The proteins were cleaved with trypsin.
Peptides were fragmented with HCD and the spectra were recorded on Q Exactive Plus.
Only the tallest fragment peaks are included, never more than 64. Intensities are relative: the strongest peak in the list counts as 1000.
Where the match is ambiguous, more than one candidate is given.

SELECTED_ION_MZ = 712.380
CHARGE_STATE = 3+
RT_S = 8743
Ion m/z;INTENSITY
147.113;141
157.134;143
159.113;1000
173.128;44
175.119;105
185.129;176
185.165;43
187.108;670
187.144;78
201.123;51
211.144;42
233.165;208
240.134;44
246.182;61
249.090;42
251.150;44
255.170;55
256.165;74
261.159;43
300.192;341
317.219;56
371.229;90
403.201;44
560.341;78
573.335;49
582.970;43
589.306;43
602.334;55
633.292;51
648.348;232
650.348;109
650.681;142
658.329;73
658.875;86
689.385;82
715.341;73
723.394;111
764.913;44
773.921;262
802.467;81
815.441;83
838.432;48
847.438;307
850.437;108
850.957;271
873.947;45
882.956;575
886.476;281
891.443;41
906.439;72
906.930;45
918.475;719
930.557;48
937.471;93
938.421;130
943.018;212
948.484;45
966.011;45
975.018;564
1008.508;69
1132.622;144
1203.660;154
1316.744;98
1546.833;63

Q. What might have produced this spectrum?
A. SVLAAM(+15.99)TELASDKLEAATAVK
Certainty: firm, 99%

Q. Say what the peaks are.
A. 147.113 = y(1), 157.134 = LA-CO internal, 159.113 = y(3)^2, 185.129 = LA internal, 187.108 = b(2), 201.123 = y(4)-NH3^2, 246.182 = y(2), 249.090 = M(+15.99)T internal, 256.165 = LAA internal, 300.192 = b(3), 317.219 = y(3), 371.229 = b(4), 403.201 = LAAM(+15.99) internal, 560.341 = y(6), 589.306 = b(6), 602.334 = y(12)^2, 650.348 = y(19)^3, 650.681 = y(19)^3 isotope, 658.329 = b(13)-H2O^2, 658.875 = y(13)^2, 689.385 = y(7), 723.394 = y(14)^2, 764.913 = y(15)-H2O^2, 773.921 = y(15)^2, 802.467 = y(8), 815.441 = y(16)-CH4SO^2, 838.432 = y(16)-H2O^2, 847.438 = y(16)^2, 850.437 = b(17)-H2O^2, 850.957 = y(17)-CH4SO^2, 873.947 = y(17)-H2O^2, 882.956 = y(17)^2, 886.476 = y(18)-CH4SO^2, 918.475 = y(18)^2, 930.557 = y(9), 943.018 = y(19)-CH4SO^2, 966.011 = y(19)-H2O^2, 975.018 = y(19)^2, 1132.622 = y(11), 1203.660 = y(12), 1316.744 = y(13), 1546.833 = y(15)